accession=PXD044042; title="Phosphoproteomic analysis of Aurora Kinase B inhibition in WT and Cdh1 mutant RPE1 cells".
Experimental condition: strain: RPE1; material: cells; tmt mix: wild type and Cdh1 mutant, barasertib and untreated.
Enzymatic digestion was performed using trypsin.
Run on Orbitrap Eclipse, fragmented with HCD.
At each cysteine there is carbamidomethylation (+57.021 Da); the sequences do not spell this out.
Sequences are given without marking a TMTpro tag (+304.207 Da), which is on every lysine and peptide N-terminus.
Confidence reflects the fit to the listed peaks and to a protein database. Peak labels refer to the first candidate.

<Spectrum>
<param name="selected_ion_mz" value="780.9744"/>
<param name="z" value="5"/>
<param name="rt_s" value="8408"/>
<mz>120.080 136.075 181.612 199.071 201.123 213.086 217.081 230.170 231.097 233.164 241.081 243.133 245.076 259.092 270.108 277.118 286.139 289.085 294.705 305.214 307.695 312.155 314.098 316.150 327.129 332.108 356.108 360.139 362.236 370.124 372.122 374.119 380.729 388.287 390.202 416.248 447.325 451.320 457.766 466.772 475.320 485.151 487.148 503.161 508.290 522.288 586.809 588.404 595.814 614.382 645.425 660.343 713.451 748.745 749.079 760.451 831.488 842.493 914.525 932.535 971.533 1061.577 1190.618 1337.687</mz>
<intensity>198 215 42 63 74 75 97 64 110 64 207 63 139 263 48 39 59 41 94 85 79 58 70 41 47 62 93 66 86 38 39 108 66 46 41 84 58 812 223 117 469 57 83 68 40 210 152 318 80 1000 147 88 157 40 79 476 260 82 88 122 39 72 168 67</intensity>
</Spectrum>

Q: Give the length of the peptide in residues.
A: The peptide is 29 residues long.

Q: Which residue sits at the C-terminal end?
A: K, that is, lysine.

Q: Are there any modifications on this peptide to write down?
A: No, nothing to report.

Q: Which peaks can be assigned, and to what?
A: 120.080 (immonium F), 136.075 (immonium Y), 199.071 (internal-ES-H2O), 201.123 (internal-SL), 213.086 (internal-TE-H2O), 217.081 (internal-ES), 231.097 (internal-TE), 241.081 (internal-EE-H2O), 243.133 (internal-IE), 245.076 (internal-DE), 259.092 (internal-EE), 277.118 (internal-EF), 286.139 (internal-LGD), 305.214 (cleaved tag), 307.695 (y2++), 316.150 (internal-SLD), 356.108 (internal-DEE-H2O), 360.139 (internal-TEE), 362.236 (b1), 374.119 (internal-DEE), 390.202 (internal-EFI), 447.325 (a2), 451.320 (y1), 475.320 (b2), 503.161 (internal-DEEE), 588.404 (b3), 614.382 (y2), 645.425 (b4), 713.451 (y3), 760.451 (b5), 831.488 (b6), 842.493 (y4), 914.525 (b7-H2O), 932.535 (b7), 971.533 (y5), 1061.577 (b8), 1190.618 (b9), 1337.687 (b10)

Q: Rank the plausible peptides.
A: GLLGDATEEFIESLDSTTDEEEDEEEVYK (confident, 99%)

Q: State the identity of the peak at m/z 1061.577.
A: mz=1061.577; ion=b8; description=the first 8 residues (GLLGDATE), charge 1+

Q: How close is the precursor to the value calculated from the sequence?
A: The m/z calculates to 780.9742, so the error is +0.3 ppm.